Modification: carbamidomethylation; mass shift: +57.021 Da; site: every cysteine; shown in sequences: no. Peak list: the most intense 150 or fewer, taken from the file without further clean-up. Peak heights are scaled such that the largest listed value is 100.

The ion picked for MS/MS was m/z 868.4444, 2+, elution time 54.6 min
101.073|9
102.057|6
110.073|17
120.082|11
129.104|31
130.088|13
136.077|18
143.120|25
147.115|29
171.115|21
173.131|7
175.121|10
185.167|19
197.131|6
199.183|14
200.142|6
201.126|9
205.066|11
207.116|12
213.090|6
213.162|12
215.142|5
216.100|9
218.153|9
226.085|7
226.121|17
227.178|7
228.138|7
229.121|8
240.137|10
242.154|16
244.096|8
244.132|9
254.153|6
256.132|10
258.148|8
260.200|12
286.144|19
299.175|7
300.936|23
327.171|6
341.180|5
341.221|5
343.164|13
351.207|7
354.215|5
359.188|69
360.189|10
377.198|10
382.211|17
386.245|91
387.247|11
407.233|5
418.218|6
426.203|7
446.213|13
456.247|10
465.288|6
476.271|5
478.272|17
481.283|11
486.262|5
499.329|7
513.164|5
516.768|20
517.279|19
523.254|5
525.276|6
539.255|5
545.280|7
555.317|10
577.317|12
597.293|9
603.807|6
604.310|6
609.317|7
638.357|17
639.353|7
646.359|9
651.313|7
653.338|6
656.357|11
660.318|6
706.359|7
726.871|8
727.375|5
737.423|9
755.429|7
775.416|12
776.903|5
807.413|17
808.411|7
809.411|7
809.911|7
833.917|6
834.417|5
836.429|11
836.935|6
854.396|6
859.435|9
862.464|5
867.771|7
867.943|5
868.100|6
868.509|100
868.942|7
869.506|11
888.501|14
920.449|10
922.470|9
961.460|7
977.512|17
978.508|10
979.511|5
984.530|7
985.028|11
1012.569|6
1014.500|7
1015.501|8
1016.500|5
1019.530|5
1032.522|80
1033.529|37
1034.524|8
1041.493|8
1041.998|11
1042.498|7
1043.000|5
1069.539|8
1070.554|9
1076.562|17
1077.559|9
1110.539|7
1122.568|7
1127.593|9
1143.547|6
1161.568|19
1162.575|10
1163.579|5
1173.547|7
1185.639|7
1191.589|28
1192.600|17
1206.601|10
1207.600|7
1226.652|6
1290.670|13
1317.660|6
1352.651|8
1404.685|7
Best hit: AGLGM[Oxidation]VDGMLEM[Oxidation]IPAAK (0.90)
Elemental formula: C73H126N18O24S3
Precursor mass error: +22.3 ppm
Explained intensity: 26%
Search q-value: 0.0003
Protein: Uracil phosphoribosyltransferase (upp, A0AAW9K1K4)
Taxon: Carnobacterium maltaromaticum
Residues whose order the peaks leave open: A1-L3, G8-M9, E11-M12, P14-A15
Peaks accounted for: a2 = 101.073; immonium E = 102.057; y1-H2O = 129.104; y1-NH3 = 130.088; y1 = 147.115; y2-H2O = 200.142; y2-NH3 = 201.126; y2 = 218.153; internal-GLG = 228.138; internal-PAA = 240.137; b3 = 242.154; b4 = 299.175; b5-CH4SO = 382.211; y4 = 386.245; y4 13C = 387.247; a5 = 418.218; b5 = 446.213; b6-CH4SO = 481.283; y5 = 499.329; b6 = 545.280; b8-CH4SO = 653.338; y7 = 775.416; precursor-H2O 2+ = 859.435; y8 = 888.501; b10 = 961.460; y10-CH4SO = 1012.569; y10 = 1076.562; y10 13C = 1077.559; y11-CH4SO = 1127.593; b12-CH4SO = 1173.547; y11 = 1191.589; y11 13C = 1192.600; y12 = 1290.670

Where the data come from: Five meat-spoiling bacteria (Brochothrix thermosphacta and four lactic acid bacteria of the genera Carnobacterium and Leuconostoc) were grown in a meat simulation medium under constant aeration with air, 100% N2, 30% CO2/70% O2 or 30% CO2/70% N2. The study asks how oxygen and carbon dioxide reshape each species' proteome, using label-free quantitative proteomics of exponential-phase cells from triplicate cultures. Recorded for this sample: material: bacterial cells; medium: meat simulation medium; time: exponential growth phase. The protein sample was treated with trypsin for digestion. For these measurements the instrument was Q Exactive HF-X and fragmentation was done by HCD.